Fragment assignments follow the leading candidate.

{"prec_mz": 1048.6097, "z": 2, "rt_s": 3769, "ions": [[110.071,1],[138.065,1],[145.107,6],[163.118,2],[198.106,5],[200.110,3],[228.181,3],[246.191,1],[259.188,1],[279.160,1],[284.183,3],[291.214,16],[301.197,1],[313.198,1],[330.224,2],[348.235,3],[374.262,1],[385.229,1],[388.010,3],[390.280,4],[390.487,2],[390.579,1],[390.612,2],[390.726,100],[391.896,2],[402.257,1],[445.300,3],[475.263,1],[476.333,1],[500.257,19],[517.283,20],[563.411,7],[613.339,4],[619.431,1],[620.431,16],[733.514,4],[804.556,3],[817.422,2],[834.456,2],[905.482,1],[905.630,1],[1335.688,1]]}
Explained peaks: 291.214 (y1+ +K[iTRAQ4plex]); 563.411 (y2+ +K[iTRAQ4plex]); 620.431 (y3+ +G); 733.514 (y4+ +I); 804.556 (y5+ +A); 402.257 (b2+ +[iTRAQ4plex]-RT); 517.283 (b3+ +D); 834.456 (b6+ +IFG); 385.229 (b2-NH3+); 500.257 (b3-NH3+); 613.339 (b4-NH3+); 817.422 (b6-NH3+); 374.262 (a2+); 145.107 (cleaved tag)
Rank 1: [iTRAQ4plex]-RTDIFGVEETAIGK[iTRAQ4plex]K[iTRAQ4plex] (confident)
Elemental formula: C85[13C]9H158N23[15N]3O27 | Precursor mass error: +2.2 ppm | Intensity explained: 40% | Backbone bonds with an ion: 8 of 14 | Order not shown by the fragments: R1-T2, I4-G6, V7-T10

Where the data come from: The sample analysed here came from Homo sapiens. Peptides were produced with trypsin as the protease. The measurements were made on LTQ Orbitrap Velos.